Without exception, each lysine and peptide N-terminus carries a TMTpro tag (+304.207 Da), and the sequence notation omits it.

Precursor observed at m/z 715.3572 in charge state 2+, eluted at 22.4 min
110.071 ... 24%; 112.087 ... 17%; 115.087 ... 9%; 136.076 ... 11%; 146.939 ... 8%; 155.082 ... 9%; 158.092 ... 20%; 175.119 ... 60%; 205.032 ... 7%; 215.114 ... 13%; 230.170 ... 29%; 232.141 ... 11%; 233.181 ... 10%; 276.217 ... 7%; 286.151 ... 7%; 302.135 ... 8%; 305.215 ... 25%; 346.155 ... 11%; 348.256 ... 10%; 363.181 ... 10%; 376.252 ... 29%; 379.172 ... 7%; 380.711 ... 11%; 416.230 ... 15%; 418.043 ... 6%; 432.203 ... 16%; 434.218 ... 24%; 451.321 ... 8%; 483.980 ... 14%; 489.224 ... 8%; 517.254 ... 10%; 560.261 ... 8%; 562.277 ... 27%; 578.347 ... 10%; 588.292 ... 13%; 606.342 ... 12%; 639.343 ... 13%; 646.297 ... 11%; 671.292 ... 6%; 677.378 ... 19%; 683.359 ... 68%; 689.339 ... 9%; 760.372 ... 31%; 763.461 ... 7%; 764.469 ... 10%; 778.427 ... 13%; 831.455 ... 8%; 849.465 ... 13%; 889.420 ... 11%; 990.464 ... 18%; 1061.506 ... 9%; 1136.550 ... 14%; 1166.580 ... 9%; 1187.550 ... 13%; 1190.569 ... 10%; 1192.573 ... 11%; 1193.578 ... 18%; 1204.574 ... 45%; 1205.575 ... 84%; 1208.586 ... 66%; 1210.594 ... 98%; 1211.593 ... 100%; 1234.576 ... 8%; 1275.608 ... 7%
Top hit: ATEATAM[Oxidation]AMGR
Estimated probability: 99%
Close rivals: none found
Calculated mass: 1428.7026 Da; Matched intensity: 38%; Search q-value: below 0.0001; Source protein: Transcriptional repressor p66-alpha (GATAD2A, Q86YP4); Residues: 63-73; Order not shown by the fragments: T2-E3
Fragment annotation: 175.12 [y1], 232.14 [y2], 363.18 [y3], 434.22 [y4], 376.25 [b1], 606.34 [b3], 677.38 [b4], 778.43 [b5], 849.47 [b6], 158.09 [y1-NH3], 215.11 [y2-NH3], 346.16 [y3-NH3], 517.25 [y5-CH4SO], 588.29 [y6-CH4SO], 689.34 [y7-CH4SO], 760.37 [y8-CH4SO], 889.42 [y9-CH4SO], 990.46 [y10-CH4SO], 831.46 [b6-H2O], 348.26 [a1], 578.35 [a3], 683.36 [prec-CH4SO^2], 302.14 [int. TEA], 112.09 [imm. R-NH3], 305.22 [cleaved tag]

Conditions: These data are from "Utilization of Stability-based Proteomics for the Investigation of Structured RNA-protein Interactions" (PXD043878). Sample origin: Homo sapiens. The sample: strain: LNCaP; material: nuclear lysate. Proteolysis: trypsin. Recorded with HCD fragmentation (instrument: Orbitrap Exploris 480).